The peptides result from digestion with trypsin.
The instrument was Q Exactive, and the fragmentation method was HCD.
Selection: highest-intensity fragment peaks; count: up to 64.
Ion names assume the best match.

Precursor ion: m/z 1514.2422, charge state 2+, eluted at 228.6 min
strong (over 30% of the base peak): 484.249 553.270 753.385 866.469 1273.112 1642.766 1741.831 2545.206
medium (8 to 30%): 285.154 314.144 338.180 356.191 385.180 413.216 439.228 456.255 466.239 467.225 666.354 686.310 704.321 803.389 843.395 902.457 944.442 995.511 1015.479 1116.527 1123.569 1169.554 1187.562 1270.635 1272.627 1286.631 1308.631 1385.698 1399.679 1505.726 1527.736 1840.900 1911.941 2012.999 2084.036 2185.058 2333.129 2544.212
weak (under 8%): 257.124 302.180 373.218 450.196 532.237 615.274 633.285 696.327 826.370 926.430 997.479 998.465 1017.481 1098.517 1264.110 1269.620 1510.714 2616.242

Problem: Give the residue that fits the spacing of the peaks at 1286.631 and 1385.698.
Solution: Here the gap is 99.067, a match for valine (V) with its residue mass of 99.068.

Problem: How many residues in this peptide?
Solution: Peptide length = 27 residues.

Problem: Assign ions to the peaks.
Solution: [(338.180, "y_2"), (466.239, "y_3"), (553.270, "y_4"), (666.354, "y_5"), (753.385, "y_6"), (866.469, "y_7"), (995.511, "y_8"), (1272.627, "y_22²⁺"), (285.154, "b_3"), (413.216, "b_4"), (484.249, "b_5"), (696.327, "b_7"), (843.395, "b_8"), (944.442, "b_9"), (1015.479, "b_10"), (1116.527, "b_11"), (1187.562, "b_12"), (1286.631, "b_13"), (1385.698, "b_14"), (1264.110, "y_22-NH3²⁺"), (467.225, "b_5-NH3"), (826.370, "b_8-NH3"), (926.430, "b_9-H2O"), (1098.517, "b_11-H2O"), (1169.554, "b_12-H2O"), (1273.112, "b_24-NH3²⁺"), (456.255, "a_5"), (1505.726, "prec-NH3²⁺"), (257.124, "internal QQ"), (314.144, "internal GQQ"), (385.180, "internal GQQA"), (532.237, "internal PDFTA"), (633.285, "internal PDFTAT")]

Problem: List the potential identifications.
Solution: VGQQAPDFTATAVVDQEFKEISLSQYR
Probability correct: 90%

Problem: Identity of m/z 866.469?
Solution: The peak at m/z 866.469 is y_7: the last 7 residues (ISLSQYR), charge 1+.